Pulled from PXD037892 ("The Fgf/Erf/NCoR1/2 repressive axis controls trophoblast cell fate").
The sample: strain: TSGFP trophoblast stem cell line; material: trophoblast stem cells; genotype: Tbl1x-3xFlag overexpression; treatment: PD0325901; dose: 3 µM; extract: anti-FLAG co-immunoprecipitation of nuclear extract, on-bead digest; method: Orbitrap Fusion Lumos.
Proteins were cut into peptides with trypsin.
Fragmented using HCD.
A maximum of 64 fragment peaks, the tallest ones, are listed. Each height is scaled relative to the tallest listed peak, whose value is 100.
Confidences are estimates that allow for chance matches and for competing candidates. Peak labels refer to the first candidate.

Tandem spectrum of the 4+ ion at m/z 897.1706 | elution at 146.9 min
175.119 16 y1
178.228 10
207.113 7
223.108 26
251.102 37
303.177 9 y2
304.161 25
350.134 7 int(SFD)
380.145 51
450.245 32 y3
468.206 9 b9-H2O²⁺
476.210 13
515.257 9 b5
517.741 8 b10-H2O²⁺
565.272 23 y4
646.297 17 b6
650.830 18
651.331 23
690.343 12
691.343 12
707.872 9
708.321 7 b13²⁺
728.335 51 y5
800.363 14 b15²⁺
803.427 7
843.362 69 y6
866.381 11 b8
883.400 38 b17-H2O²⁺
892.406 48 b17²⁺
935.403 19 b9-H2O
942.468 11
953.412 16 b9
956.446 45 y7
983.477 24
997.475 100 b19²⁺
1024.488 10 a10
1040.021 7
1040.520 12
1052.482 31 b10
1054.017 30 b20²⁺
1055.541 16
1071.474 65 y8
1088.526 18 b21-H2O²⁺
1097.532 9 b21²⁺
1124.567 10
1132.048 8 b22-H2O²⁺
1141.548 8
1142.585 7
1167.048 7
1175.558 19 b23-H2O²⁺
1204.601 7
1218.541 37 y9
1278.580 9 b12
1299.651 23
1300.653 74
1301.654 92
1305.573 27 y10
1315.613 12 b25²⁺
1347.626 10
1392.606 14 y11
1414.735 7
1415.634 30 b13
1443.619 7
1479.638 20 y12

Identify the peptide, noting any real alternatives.
- RSAAEMYGSVPEHPSPSPLLSSSFDLDYDFQR | very high, 99%

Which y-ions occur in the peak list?
y1, y2, y3, y4, y5, y6, y7, y8, y9, y10, y11 and y12.

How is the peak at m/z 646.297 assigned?
The ion b6 accounts for m/z 646.297: the first 6 residues (RSAAEM), charge 1+.